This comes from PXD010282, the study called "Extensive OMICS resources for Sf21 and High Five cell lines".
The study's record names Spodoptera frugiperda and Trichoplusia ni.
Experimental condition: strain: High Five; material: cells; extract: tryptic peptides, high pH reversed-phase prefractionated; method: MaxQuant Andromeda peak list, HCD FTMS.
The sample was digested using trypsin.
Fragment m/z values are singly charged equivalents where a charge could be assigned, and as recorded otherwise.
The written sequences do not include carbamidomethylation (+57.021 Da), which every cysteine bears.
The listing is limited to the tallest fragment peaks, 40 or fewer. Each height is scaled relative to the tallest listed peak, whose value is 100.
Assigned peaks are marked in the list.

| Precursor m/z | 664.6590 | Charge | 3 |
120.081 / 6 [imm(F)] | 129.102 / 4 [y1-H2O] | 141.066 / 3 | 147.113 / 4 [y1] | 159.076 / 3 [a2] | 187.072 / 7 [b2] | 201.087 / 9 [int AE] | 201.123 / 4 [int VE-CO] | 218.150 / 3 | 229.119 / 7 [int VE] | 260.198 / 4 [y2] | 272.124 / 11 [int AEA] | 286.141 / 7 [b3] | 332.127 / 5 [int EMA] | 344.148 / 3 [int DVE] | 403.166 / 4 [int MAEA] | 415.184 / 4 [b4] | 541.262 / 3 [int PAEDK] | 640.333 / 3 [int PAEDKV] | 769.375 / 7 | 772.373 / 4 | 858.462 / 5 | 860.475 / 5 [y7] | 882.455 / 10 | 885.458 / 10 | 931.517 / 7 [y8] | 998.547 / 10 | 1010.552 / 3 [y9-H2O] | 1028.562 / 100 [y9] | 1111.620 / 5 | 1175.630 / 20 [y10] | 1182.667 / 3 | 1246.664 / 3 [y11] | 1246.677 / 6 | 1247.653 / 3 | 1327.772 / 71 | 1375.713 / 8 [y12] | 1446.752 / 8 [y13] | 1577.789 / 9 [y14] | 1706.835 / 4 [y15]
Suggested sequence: ADVEMAEAFPAEDKVELK 0.99
Chemical formula: C87H138N20O31S | Precursor mass error: -0.3 ppm | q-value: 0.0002 | Source protein: Uncharacterized protein LOC113501910 isoform X1 (LOC113501910, A0A7E5WED3) | Location: 174-191 | Species: Trichoplusia ni | Neutral mass: 1990.955 Da